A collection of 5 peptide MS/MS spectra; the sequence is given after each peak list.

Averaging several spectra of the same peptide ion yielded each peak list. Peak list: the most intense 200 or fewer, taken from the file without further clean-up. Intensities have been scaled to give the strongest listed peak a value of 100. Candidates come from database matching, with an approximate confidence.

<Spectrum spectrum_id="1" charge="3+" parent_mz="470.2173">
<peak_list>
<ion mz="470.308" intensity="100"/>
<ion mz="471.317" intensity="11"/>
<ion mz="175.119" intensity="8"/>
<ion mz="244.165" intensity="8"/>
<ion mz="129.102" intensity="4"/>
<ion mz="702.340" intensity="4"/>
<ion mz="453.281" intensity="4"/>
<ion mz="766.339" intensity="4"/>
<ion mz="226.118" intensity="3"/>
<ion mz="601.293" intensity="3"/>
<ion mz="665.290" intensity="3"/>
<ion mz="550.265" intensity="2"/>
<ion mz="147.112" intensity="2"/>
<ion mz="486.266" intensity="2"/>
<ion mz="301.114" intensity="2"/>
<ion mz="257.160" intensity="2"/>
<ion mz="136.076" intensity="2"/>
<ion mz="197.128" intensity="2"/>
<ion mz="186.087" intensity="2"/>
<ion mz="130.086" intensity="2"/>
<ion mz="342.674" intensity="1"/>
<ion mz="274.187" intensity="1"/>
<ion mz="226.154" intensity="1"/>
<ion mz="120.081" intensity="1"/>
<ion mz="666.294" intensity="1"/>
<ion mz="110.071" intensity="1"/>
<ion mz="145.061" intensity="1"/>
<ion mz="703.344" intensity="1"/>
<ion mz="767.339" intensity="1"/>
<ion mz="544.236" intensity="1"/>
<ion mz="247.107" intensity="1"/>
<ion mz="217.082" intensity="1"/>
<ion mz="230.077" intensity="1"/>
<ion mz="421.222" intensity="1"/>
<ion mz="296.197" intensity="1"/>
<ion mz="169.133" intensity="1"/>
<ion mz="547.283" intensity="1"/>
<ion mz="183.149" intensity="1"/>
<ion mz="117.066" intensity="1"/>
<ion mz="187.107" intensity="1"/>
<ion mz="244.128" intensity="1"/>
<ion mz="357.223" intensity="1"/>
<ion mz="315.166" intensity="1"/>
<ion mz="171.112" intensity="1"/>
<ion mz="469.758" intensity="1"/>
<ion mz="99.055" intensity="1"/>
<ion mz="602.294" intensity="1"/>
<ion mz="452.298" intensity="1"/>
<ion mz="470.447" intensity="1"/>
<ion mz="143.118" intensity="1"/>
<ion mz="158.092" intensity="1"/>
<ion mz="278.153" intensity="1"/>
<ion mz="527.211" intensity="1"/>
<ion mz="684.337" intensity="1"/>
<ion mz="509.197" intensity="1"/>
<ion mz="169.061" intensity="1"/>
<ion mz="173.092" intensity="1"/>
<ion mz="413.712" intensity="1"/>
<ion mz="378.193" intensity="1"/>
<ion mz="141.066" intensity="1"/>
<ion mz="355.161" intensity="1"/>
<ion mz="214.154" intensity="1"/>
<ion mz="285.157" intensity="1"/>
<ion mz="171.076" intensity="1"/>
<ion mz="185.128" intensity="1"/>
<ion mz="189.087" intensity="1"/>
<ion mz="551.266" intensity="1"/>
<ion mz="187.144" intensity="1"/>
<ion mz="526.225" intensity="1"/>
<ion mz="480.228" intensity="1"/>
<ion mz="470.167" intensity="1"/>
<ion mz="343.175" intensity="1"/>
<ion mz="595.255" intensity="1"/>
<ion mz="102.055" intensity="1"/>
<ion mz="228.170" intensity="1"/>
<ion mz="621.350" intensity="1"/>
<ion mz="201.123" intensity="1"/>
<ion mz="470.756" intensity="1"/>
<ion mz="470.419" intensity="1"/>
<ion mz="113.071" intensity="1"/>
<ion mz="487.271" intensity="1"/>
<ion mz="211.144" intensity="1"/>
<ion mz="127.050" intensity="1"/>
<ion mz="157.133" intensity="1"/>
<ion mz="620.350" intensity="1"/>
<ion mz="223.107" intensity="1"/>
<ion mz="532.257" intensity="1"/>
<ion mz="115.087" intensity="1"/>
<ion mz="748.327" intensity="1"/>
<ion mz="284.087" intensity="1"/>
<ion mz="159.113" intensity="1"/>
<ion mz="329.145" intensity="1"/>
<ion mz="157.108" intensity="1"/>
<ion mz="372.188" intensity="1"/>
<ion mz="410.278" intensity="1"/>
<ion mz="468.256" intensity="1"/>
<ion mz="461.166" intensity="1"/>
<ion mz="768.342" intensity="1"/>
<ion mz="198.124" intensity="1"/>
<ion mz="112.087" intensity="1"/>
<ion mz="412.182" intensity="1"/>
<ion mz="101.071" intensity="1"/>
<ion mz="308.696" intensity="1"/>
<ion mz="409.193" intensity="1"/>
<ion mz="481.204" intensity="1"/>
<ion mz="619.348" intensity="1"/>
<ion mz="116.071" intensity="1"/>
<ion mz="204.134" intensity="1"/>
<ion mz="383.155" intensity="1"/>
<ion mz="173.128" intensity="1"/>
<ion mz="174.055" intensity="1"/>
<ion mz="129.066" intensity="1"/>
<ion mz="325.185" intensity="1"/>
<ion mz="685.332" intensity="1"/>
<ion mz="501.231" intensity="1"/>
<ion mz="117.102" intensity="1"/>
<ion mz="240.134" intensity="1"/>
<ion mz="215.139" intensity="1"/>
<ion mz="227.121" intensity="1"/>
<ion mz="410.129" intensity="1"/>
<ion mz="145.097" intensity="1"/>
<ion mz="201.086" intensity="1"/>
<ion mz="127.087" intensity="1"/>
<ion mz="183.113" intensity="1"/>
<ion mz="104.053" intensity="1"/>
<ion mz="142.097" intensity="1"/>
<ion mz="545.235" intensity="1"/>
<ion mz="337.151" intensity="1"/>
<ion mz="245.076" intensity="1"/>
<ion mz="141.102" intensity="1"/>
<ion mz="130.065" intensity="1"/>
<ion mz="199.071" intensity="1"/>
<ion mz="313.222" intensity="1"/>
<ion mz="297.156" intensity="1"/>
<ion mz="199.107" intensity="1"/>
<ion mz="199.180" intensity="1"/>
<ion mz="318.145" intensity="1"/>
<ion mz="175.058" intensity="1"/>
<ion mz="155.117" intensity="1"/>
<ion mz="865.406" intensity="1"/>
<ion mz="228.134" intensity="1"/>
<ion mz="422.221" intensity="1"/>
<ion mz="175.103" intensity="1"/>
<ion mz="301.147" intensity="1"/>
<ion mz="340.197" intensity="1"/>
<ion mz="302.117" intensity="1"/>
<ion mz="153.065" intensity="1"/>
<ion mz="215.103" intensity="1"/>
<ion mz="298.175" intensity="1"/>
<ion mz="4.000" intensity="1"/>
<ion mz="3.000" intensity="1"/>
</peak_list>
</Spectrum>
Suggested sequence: GSVANDVTDEM[Oxidation]VR
Confidence: 0.99
PTMs: oxidation on M11
Residues whose order the peaks leave open: G1-S2, N5-D6
Fragment matches: imm(E) at 102.055; imm(M) at 104.053; imm(R-NH3) at 112.087; a2 at 117.066; b2-H2O at 127.050; b2 at 145.061; y1-H2O at 157.108; y1-NH3 at 158.092; y1 at 175.119; b3-H2O at 226.118; b3-H2O 13C at 227.121; b3 at 244.128; y2-NH3 at 257.160; y2 at 274.187; internal-VAN at 285.157; b4-H2O at 297.156; internal-AND at 301.114; internal-AND 13C at 302.117; b4 at 315.166; internal-NDV at 329.145; y3-CH4SO at 357.223; internal-SVAN at 372.188; b5-NH3 at 412.182; y3 at 421.222; y3 13C at 422.221; y4-CH4SO at 486.266; y4-CH4SO 13C at 487.271; b6-H2O at 526.225; b6-NH3 at 527.211; y4-H2O at 532.257; b6 at 544.236; b6 13C at 545.235; y4 at 550.265; y4 13C at 551.266; y5-CH4SO at 601.293; y5-CH4SO 13C at 602.294; y5 at 665.290; y5 13C at 666.294; y6-CH4SO at 702.340; y6-CH4SO 13C at 703.344; y6-H2O at 748.327; y6 at 766.339; y6 13C at 767.339; y6 13C2 at 768.342; y7 at 865.406

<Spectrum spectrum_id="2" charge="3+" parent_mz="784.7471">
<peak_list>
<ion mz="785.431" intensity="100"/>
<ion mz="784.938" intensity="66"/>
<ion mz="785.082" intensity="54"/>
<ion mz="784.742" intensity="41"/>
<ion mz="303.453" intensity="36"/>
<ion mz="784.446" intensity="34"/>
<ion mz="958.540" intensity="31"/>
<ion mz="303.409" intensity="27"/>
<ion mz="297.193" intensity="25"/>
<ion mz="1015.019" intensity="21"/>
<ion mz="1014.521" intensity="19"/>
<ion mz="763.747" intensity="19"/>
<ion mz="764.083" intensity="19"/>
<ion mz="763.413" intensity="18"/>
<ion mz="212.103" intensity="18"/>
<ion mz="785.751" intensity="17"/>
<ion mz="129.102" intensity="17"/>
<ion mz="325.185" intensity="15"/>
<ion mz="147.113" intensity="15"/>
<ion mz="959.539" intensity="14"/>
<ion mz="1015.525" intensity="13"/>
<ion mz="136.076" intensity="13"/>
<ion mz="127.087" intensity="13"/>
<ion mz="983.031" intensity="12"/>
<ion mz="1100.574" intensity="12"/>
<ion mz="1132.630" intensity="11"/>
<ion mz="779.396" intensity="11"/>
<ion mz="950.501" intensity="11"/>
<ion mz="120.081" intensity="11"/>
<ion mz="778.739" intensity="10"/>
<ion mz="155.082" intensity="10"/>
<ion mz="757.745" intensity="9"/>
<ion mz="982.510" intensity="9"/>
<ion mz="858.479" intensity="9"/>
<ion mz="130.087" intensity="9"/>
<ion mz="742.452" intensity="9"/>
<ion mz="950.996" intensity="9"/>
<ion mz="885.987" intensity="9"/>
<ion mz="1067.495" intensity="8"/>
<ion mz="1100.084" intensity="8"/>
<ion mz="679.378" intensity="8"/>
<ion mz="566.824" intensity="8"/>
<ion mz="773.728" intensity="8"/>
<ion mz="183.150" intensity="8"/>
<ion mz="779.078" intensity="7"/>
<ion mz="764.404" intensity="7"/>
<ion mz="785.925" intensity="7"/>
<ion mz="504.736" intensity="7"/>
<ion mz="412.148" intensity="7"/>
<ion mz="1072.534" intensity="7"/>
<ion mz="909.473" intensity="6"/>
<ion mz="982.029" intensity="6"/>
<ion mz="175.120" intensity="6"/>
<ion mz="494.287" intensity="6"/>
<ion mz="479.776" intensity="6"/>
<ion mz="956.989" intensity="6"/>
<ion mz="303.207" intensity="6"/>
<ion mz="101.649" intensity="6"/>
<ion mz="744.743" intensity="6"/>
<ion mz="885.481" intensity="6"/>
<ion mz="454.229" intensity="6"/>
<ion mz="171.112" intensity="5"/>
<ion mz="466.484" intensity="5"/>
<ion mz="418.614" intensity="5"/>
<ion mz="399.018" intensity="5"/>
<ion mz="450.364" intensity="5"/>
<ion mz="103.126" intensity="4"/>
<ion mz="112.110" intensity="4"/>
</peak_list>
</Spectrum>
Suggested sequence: GPGLEEGM[Oxidation]KIFQELKQTFGVK
Confidence: 0.90
PTMs: oxidation on M8
Residues whose order the peaks leave open: G1-P2, G7-K15, Q16-F18, G19-V20
Fragment matches: imm(F) at 120.081; a2 at 127.087; y1-H2O at 129.102; y1-NH3 at 130.087; y1 at 147.113; b2 at 155.082; b3 at 212.103; a4 at 297.193; y3 at 303.207; b4 at 325.185; b5 at 454.229; y6 at 679.378; precursor-CH4SO+++ at 763.413; precursor-CH4SO+++ 13C at 763.747; precursor-CH4SO+++ 13C2 at 764.083; precursor-H2O+++ at 778.739; precursor-H2O+++ 13C at 779.078; precursor+++ at 784.742; precursor+++ 13C at 785.082; y15++ at 885.481; y15++ 13C at 885.987; y17++ at 1014.521; y17++ 13C at 1015.019; y17++ 13C2 at 1015.525

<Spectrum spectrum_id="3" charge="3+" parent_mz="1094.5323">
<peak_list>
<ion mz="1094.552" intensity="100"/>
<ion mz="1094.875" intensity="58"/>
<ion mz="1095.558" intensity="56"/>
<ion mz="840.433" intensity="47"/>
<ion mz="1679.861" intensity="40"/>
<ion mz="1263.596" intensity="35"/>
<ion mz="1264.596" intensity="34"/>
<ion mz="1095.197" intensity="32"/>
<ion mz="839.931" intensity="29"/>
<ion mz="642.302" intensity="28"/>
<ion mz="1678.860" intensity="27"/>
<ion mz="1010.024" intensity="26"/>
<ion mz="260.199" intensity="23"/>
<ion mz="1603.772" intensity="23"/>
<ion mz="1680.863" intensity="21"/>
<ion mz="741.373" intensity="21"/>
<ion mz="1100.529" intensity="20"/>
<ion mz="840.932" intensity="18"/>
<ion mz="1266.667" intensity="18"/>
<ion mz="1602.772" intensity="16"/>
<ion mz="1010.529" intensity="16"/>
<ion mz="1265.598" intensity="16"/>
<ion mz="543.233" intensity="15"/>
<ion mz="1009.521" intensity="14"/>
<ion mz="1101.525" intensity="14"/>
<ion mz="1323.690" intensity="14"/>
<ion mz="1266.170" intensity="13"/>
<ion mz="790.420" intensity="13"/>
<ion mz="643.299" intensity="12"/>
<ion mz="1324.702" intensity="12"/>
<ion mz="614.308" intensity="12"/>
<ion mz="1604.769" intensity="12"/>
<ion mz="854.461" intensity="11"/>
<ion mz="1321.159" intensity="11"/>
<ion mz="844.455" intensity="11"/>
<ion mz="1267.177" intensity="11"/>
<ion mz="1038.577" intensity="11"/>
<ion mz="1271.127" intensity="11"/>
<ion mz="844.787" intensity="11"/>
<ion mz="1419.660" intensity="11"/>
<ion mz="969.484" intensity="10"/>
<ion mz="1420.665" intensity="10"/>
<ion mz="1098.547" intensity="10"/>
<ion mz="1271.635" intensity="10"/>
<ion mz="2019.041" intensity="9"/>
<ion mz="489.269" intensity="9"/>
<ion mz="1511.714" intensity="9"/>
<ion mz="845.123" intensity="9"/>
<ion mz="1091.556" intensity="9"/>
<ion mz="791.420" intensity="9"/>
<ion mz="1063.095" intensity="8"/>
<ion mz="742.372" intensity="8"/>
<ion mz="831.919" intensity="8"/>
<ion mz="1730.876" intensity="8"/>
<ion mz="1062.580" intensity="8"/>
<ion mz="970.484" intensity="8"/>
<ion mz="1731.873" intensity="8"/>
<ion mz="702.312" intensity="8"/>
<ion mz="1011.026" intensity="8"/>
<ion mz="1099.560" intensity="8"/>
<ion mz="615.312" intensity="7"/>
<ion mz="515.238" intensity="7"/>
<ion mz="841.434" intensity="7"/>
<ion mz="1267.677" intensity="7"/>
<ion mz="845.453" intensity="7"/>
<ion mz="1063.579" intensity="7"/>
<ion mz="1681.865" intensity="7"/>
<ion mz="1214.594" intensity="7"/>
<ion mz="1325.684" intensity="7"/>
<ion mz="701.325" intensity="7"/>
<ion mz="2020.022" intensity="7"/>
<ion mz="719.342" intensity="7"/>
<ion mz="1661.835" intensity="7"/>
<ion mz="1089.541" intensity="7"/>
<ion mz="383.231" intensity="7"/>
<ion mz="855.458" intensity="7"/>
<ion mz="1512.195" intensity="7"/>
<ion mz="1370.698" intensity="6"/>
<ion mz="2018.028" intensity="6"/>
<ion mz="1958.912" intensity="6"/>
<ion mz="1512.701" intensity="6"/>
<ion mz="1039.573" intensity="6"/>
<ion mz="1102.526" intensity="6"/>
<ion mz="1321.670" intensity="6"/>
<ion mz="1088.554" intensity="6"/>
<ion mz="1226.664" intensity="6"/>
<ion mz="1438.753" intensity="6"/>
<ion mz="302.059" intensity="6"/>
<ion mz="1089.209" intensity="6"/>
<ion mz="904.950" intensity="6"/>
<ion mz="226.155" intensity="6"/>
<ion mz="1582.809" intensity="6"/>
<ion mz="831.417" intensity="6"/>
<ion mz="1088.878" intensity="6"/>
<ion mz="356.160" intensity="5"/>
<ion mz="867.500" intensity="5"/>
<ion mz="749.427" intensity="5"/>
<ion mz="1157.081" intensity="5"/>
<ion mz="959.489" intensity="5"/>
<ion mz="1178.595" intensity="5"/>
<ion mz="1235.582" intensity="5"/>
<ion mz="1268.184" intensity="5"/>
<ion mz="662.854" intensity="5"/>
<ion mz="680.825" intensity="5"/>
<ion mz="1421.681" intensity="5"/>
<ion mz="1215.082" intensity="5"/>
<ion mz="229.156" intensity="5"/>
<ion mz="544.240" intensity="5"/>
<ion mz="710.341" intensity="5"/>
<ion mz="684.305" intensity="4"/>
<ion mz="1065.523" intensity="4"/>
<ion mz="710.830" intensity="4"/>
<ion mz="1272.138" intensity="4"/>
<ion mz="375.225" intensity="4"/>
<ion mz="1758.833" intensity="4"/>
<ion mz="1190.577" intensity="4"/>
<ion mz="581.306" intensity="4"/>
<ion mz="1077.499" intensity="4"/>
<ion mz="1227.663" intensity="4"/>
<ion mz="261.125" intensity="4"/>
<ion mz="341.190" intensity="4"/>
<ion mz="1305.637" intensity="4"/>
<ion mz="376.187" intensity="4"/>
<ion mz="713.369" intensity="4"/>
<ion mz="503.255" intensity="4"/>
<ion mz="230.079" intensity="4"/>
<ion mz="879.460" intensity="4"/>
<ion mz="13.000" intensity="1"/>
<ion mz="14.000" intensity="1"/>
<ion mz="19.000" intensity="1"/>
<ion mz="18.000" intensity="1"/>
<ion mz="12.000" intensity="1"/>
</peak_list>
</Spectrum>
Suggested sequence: GQYGHVVIDMYPLEPGSN[Deamidated]PKGYEFINDIK
Confidence: 0.99
PTMs: deamidation on N18
Residues whose order the peaks leave open: G1-H5, G16-S17, G21-E23, F24-I25, I28-K29
Fragment matches: internal-PK at 226.155; internal-ND at 230.079; y2 at 260.199; internal-YP at 261.125; internal-N[Deamidated]PK at 341.190; y3 at 375.225; y4 at 489.269; internal-YPLE at 503.255; a5 at 515.238; b5 at 543.233; b5 13C at 544.240; internal-PLEPGS at 581.306; a6 at 614.308; a6 13C at 615.312; b6 at 642.302; b6 13C at 643.299; b12++ at 680.825; b7 at 741.373; b7 13C at 742.372; y6 at 749.427; y15-H2O++ at 831.417; y15-NH3++ at 831.919; y15++ at 840.433; y15++ 13C at 840.932; y15++ 13C2 at 841.434; b8 at 854.461; b8 13C at 855.458; y16++ at 904.950; b9 at 969.484; b9 13C at 970.484; y18++ at 1010.024; y18++ 13C at 1010.529; y18++ 13C2 at 1011.026; precursor-H2O+++ at 1088.554; precursor-H2O+++ 13C at 1088.878; precursor-H2O+++ 13C2 at 1089.209; precursor-H2O+++ 13C3 at 1089.541; y19++ at 1091.556; precursor+++ at 1094.552; precursor+++ 13C at 1094.875; precursor+++ 13C2 at 1095.197; y9 at 1098.547; y9 13C at 1099.560; b10 at 1100.529; b10 13C at 1101.525; b10 13C2 at 1102.526; y20++ at 1157.081; y21++ at 1214.594; y21++ 13C at 1215.082; y10 at 1226.664; y10 13C at 1227.663; b11 at 1263.596; b11 13C at 1264.596; b11 13C2 at 1265.598; y22++ at 1271.127; y22++ 13C at 1271.635; y22++ 13C2 at 1272.138; y11 at 1323.690; y11 13C at 1324.702; y11 13C2 at 1325.684; y12 at 1438.753; b27++ at 1511.714; b27++ 13C at 1512.195; b27++ 13C2 at 1512.701; y14 at 1582.809; b14 at 1602.772; y28-H2O++ at 1603.772; y15-H2O at 1661.835; y15 at 1679.861; y15 13C at 1680.863; y15 13C2 at 1681.865; b18 at 1958.912; y18 at 2019.041; y18 13C at 2020.022

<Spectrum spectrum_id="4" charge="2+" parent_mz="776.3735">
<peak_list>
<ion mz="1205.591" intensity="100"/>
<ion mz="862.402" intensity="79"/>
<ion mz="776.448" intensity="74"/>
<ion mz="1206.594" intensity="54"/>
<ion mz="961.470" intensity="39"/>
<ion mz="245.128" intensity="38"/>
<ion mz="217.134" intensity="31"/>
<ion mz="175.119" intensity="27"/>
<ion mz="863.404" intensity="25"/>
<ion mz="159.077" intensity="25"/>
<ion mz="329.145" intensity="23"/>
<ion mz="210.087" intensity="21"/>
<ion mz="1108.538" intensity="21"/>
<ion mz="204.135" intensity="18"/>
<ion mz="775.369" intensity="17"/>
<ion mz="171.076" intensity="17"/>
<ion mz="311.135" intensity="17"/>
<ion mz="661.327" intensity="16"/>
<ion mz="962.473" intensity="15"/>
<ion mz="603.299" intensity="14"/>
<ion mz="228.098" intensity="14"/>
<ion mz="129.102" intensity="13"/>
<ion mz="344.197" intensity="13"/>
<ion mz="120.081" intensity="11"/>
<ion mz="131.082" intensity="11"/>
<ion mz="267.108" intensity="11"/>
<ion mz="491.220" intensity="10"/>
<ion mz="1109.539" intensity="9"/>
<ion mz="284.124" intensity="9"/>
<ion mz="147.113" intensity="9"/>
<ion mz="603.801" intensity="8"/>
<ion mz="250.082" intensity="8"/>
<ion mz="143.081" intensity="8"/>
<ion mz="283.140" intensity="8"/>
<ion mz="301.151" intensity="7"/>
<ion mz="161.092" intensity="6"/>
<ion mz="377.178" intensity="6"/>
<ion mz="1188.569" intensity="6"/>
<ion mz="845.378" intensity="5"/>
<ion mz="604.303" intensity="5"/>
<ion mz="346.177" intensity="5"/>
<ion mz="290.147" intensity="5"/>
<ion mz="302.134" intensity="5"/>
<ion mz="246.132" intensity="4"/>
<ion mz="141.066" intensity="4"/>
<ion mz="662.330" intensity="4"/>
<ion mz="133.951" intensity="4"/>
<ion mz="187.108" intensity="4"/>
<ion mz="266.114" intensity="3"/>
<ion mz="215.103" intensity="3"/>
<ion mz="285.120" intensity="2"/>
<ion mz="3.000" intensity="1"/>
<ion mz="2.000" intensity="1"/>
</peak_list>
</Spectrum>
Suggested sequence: GTSTPFVSNGLNSDR
Confidence: 0.99
PTMs: none
Residues whose order the peaks leave open: G1-T2, S3-T4, S8-N9, G10-L11
Fragment matches: imm(F) at 120.081; a2 at 131.082; b2-H2O at 141.066; b2 at 159.077; y1 at 175.119; internal-VS at 187.108; internal-PF-CO at 217.134; b3-H2O at 228.098; internal-PF at 245.128; internal-PF 13C at 246.132; internal-VSN-H2O at 283.140; y2 at 290.147; internal-VSN at 301.151; b4-H2O at 329.145; internal-PFV at 344.197; internal-TPF at 346.177; y3 at 377.178; y4 at 491.220; y11++ at 603.299; y11++ 13C at 603.801; y11++ 13C2 at 604.303; y6 at 661.327; y6 13C at 662.330; y8-NH3 at 845.378; y8 at 862.402; y8 13C at 863.404; y9 at 961.470; y9 13C at 962.473; y10 at 1108.538; y10 13C at 1109.539; y11-NH3 at 1188.569; y11 at 1205.591; y11 13C at 1206.594

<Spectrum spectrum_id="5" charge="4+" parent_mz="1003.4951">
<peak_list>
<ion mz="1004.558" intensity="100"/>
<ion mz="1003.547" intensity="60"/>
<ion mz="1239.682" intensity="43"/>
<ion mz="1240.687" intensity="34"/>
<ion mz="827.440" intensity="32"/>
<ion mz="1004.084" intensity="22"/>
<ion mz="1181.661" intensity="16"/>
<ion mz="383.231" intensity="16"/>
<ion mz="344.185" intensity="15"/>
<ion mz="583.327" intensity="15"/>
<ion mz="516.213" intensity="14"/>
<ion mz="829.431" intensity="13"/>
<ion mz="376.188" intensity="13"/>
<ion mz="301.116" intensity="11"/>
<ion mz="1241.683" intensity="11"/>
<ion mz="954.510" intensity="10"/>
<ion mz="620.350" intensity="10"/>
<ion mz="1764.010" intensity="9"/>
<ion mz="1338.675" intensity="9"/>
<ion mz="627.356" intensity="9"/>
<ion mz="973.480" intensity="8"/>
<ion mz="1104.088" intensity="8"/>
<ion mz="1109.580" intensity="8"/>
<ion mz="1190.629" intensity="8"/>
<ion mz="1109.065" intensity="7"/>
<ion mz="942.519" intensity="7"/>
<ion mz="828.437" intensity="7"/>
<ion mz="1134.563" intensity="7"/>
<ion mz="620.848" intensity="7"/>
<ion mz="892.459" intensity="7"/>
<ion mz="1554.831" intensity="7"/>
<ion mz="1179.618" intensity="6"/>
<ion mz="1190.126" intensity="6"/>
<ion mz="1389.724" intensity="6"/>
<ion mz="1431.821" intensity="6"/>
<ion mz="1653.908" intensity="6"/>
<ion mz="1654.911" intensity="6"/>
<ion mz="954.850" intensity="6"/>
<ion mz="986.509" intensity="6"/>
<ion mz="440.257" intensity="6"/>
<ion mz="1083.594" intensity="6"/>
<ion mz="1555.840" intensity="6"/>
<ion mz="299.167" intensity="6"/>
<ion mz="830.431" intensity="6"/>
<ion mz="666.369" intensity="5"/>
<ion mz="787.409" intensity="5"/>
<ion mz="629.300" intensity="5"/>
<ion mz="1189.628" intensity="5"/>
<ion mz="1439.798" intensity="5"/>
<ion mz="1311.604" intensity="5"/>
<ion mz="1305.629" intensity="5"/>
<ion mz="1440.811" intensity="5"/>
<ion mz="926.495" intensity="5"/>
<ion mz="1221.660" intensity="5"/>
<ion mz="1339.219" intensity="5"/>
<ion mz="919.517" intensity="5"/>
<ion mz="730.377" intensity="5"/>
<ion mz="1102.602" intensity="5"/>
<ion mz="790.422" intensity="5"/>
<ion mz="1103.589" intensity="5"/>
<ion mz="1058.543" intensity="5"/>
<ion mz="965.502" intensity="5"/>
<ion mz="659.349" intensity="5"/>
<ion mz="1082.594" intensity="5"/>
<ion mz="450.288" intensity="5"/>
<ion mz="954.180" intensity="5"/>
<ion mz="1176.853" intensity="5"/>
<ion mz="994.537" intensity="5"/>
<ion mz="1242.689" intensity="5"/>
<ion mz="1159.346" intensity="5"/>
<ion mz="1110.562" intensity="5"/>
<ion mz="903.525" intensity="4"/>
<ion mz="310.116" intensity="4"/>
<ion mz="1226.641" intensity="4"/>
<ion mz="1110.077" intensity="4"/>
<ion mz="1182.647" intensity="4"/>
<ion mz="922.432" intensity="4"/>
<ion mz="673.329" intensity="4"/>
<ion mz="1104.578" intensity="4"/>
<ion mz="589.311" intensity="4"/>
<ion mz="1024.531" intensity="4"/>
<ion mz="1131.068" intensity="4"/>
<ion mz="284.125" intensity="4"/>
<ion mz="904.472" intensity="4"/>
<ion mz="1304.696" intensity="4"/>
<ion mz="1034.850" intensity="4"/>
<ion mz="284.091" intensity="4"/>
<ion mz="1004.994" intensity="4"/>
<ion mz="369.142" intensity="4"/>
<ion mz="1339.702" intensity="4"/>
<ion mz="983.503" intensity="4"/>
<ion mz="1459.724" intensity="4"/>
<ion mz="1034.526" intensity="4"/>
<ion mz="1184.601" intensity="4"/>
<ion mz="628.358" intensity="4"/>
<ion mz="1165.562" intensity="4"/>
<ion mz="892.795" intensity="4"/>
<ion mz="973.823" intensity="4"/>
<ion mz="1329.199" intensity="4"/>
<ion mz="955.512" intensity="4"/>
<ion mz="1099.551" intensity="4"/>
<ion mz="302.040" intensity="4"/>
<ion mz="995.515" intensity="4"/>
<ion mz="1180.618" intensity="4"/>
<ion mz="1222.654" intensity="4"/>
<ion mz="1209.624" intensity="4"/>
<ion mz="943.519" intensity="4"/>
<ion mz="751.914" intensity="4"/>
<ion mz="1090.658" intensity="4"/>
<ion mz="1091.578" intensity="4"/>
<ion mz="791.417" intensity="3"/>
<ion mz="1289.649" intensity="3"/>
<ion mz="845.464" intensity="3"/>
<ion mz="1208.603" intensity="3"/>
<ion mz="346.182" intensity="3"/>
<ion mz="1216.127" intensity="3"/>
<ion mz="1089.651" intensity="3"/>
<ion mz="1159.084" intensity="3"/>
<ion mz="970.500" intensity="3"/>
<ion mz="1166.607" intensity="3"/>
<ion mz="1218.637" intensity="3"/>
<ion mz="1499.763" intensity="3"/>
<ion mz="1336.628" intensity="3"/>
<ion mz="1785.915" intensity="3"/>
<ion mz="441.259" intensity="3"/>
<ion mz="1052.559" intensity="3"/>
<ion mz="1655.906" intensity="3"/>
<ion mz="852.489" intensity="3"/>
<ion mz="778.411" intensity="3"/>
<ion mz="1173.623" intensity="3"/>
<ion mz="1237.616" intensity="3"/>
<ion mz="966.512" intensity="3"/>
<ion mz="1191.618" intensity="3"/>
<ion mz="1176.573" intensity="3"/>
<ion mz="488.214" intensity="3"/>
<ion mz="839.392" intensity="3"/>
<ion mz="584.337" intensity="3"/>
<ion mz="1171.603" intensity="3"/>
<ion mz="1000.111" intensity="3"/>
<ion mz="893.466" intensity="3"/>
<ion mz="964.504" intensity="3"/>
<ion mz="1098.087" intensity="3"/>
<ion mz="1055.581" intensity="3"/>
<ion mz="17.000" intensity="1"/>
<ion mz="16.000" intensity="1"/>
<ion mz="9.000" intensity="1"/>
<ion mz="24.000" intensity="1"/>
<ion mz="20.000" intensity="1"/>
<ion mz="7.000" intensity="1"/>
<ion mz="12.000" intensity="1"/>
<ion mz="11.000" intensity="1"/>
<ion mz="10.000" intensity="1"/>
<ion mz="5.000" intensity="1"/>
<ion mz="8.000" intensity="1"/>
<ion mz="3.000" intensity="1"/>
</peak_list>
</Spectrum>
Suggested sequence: GNEISYFEPGLEPFTLN[Deamidated]GDYIVDSLPSLIYTDFKR
Confidence: 0.90
PTMs: deamidation on N17
Residues whose order the peaks leave open: G1-E3, I4-E8, P9-E12, T15-L16, N17-D19, Y20-I21, S24-L25, P26-S27, T31-D32, F33-R35
Fragment matches: b3-NH3 at 284.091; internal-EPG at 284.125; b3 at 301.116; internal-PFT at 346.182; y3 at 450.288; y10++ at 620.350; y10++ 13C at 620.848; y5 at 666.369; y14++ at 827.440; y6 at 829.431; y6 13C at 830.431; y23+++ at 892.459; y23+++ 13C at 892.795; b8-H2O at 922.432; y7 at 942.519; y7 13C at 943.519; y16++ at 965.502; y27+++ at 1024.531; y8 at 1055.581; y19++ at 1109.065; y19++ 13C at 1109.580; y19++ 13C2 at 1110.077; y19++ 13C3 at 1110.562; y21++ at 1216.127; y10-H2O at 1221.660; y10-H2O 13C at 1222.654; y32+++ at 1237.616; y10 at 1239.682; y10 13C at 1240.687; y10 13C2 at 1241.683; y10 13C3 at 1242.689; y22++ at 1289.649; y23-H2O++ at 1329.199; b12 at 1336.628; y12 at 1439.798; y12 13C at 1440.811; y13 at 1554.831; y13 13C at 1555.840; y14 at 1653.908; y14 13C at 1654.911; y14 13C2 at 1655.906

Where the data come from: Sample organism: Escherichia coli. Method used for fragmentation: HCD.